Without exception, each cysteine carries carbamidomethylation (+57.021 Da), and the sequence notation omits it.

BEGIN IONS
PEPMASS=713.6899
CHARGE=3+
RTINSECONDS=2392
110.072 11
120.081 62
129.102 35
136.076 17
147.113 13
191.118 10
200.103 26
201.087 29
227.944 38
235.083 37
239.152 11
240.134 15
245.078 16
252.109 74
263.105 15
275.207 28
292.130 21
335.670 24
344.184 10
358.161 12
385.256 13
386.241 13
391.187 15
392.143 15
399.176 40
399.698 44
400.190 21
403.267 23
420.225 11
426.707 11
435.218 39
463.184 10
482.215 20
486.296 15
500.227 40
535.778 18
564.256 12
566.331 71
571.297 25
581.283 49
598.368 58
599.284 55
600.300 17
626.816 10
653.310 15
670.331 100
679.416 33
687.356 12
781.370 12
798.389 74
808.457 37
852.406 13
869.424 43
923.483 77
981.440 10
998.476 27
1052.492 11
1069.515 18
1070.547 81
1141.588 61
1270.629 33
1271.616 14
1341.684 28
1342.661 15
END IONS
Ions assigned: y1 147.113 | y2 275.207 | y3 403.267 | y4 566.331 | y5 679.416 | y6 808.457 | y7 923.483 | y8 1070.547 | y8++ 535.778 | y9 1141.588 | y9++ 571.297 | y10 1270.629 | y11 1341.684 | b2 252.109 | b3 399.176 | b4 500.227 | b5 599.284 | b6 670.331 | b6++ 335.670 | b7 798.389 | b7++ 399.698 | b8 869.424 | b8++ 435.218 | b9 998.476 | b10 1069.515 | y1-H2O 129.102 | y3-H2O 385.256 | y3-NH3 386.241 | y10-H2O++ 626.816 | b2-NH3 235.083 | b4-H2O 482.215 | b5-H2O 581.283 | b6-NH3 653.310 | b7-NH3 781.370 | b7-NH3++ 391.187 | b8-NH3 852.406 | b8-NH3++ 426.707 | b9-NH3 981.440 | b10-NH3 1052.492 | internal-AQ 200.103 | internal-AE 201.087 | internal-DE 245.078 | internal-YQ 292.130 | internal-DEI 358.161 | internal-FDE 392.143 | internal-YQK 420.225 | internal-EAFD 463.184 | immonium H 110.072 | immonium F 120.081 | immonium Y 136.076
Call: NHFTVAQAEAFDEIYQKK
Reliability: near certain, 99%
Modifications: none
Explained intensity: 86%
Cleavages seen: 16 of 17
Observed mass: 2138.048 Da

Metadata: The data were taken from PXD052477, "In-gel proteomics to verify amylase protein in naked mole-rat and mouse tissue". The study covers Mus musculus and Heterocephalus glaber. Recorded for this sample: extract: in-gel tryptic digest. Proteins were subjected to digestion with trypsin. The fragmentation method was HCD, and the measurements were made on Orbitrap Exploris 480.